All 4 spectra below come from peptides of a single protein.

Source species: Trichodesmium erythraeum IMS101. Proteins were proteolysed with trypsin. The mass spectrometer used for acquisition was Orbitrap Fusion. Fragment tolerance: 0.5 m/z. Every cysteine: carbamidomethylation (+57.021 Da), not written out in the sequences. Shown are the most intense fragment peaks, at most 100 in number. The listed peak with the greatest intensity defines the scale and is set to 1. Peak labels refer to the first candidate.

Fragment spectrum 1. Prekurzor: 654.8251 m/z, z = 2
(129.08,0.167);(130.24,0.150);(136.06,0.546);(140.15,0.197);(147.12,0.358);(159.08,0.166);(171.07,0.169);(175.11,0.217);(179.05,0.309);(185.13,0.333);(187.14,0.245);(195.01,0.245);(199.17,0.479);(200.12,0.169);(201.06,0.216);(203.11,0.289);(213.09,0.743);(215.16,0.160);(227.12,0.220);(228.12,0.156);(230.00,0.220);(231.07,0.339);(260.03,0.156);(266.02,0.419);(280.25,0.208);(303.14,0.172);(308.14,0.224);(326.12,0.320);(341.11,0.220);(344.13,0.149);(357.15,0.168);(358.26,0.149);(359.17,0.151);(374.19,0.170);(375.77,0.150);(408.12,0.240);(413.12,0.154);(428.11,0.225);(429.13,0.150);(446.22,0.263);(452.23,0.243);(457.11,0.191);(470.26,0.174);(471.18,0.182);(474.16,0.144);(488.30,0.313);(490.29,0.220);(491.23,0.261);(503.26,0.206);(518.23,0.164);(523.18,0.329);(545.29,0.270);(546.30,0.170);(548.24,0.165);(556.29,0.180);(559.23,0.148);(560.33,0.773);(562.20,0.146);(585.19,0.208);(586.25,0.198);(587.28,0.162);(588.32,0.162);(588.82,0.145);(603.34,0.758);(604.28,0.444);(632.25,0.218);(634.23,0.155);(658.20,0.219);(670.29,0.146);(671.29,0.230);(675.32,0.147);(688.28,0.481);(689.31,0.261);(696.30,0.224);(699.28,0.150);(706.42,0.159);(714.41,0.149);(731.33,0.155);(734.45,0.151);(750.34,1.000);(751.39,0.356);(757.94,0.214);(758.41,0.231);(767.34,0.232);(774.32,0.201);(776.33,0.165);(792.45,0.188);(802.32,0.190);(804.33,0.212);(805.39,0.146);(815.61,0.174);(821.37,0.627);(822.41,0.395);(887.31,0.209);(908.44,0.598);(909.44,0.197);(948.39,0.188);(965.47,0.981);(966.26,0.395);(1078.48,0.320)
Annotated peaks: {"y1-H2O": 129.08, "y1": 147.12, "a2": 203.11, "b2-H2O": 213.09, "b2": 231.07, "b3-H2O": 326.12, "b3": 344.13, "y3": 374.19, "y6^2": 375.77, "b5-H2O or y4-H2O": 470.26, "y4": 488.30, "b6": 559.23, "y5": 603.34, "b7-H2O": 688.28, "b7-H2O+i": 689.31, "b7": 706.42, "y6": 750.34, "y6+i": 751.39, "y7": 821.37, "y7+i": 822.41, "y8": 908.44, "y8+i": 909.44, "y9": 965.47, "y10": 1078.48}
Shortlist:
- ETLGSAFDNNIK	high

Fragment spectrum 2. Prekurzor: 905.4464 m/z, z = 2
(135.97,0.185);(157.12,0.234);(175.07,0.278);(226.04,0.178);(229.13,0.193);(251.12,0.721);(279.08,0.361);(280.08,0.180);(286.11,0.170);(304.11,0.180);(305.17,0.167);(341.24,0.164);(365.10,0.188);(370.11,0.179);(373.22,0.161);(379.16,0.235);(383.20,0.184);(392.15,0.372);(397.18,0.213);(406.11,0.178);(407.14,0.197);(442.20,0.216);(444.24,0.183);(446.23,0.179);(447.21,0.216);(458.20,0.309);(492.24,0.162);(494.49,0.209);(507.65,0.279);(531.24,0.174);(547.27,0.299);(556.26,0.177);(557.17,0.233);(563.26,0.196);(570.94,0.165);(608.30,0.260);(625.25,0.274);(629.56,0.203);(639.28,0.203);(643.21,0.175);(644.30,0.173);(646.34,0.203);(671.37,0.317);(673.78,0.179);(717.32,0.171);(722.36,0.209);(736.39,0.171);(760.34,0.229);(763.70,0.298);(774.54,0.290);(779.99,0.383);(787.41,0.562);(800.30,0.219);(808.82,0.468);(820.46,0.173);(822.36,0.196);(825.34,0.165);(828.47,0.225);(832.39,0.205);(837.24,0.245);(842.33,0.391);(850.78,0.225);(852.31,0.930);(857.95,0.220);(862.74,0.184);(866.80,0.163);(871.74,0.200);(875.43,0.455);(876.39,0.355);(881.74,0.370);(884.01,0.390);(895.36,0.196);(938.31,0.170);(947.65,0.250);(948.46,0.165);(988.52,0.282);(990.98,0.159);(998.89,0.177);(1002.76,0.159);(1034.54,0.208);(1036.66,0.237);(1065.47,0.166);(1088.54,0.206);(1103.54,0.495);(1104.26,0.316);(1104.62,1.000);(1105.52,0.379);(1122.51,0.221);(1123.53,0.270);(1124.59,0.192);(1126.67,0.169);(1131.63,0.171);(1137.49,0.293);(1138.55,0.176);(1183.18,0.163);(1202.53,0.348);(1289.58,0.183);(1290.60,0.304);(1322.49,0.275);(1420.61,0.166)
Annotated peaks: {"Imm-Y": 135.97, "y1-H2O": 157.12, "y1": 175.07, "y2-NH3": 229.13, "a2": 251.12, "b2": 279.08, "b3": 392.15, "y4": 446.23, "y5": 547.27, "b5": 608.30, "y6": 646.34, "b7": 822.36, "y8": 875.43, "y9": 988.52, "y10": 1103.54, "y11": 1202.53, "y12": 1289.58}
Shortlist:
- DYLESVDINDVTTVAR	high

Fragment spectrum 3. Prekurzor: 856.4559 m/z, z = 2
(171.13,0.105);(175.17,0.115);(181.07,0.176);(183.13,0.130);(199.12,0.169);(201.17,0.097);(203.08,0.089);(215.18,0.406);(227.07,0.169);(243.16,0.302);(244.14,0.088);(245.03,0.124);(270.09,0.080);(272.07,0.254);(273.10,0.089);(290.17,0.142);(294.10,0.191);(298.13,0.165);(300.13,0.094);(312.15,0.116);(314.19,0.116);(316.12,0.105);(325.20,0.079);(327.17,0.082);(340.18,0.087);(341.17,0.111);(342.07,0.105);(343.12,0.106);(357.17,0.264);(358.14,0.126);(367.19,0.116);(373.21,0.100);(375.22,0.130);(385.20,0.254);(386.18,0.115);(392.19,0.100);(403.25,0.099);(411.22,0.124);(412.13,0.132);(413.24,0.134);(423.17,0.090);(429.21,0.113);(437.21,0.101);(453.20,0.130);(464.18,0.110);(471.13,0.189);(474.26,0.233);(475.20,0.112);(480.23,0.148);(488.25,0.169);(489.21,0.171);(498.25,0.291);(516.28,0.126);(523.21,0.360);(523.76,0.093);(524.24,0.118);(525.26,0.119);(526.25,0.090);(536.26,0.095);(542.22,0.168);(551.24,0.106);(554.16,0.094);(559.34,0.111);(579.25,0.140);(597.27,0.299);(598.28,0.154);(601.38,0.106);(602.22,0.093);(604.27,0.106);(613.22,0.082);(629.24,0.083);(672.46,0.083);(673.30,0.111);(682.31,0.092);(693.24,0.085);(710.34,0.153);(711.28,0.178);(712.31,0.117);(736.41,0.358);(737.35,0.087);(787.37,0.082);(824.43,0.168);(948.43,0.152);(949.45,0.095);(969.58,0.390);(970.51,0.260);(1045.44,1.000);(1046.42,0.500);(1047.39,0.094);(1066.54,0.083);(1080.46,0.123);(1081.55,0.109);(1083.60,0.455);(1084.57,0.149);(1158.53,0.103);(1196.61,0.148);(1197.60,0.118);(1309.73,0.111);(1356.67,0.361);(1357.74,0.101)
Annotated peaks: {"y1": 175.17, "a2": 215.18, "b2": 243.16, "b4": 453.20, "y3": 474.26, "y8^2": 523.21, "b5-H2O": 536.26, "b5": 554.16, "y5": 736.41, "y5+i": 737.35, "y7": 948.43, "y7+i": 949.45, "y8": 1045.44, "y8+i": 1046.42, "y9": 1158.53, "y11": 1356.67, "y11+i": 1357.74}
Shortlist:
- EIIPTLPPDFDWLR	high

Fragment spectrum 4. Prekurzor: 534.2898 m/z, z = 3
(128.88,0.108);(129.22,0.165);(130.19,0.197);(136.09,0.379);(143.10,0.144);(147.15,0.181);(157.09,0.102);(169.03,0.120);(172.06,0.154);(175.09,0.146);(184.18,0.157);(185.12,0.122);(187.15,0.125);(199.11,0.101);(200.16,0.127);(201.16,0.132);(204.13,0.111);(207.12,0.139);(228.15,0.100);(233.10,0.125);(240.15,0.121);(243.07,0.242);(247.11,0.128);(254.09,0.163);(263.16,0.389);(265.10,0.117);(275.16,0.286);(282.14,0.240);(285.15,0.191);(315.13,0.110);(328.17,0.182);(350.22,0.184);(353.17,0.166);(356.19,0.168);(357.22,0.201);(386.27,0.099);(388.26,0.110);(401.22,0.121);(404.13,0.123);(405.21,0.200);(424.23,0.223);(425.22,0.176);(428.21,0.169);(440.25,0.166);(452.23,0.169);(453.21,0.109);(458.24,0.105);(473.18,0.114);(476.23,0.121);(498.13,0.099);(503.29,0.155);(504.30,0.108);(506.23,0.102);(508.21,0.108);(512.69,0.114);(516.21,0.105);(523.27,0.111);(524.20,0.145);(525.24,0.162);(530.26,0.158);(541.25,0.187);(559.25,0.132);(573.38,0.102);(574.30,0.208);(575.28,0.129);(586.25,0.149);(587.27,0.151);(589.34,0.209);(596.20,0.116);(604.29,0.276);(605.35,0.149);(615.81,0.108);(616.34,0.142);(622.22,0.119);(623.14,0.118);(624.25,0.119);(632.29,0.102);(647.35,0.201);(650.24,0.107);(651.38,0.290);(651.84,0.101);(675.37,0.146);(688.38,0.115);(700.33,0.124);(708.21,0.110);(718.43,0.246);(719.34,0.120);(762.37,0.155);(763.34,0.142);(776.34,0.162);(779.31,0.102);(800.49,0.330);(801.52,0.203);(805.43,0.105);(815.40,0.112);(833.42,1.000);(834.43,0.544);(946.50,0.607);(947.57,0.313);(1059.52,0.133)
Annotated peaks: {"y1": 147.15, "b2-H2O": 169.03, "b2": 187.15, "y2": 275.16, "b3-H2O": 282.14, "b7^2": 328.17, "b4-H2O": 353.17, "y3": 388.26, "b5": 428.21, "y4-NH3": 458.24, "b6-H2O": 524.20, "b6-NH3": 525.24, "y9^2": 530.26, "y10^2": 587.27, "y5": 589.34, "y11^2": 615.81, "y12^2": 651.38, "y6-H2O": 700.33, "y6": 718.43, "y6+i": 719.34, "y7": 833.42, "y7+i": 834.43, "y8": 946.50, "y8+i": 947.57, "y9": 1059.52}
Shortlist:
- EGLAGNLIDENSLKK	high

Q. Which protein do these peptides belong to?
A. Putative signal transduction protein with Nacht domain (Tery_2632, Q111J7).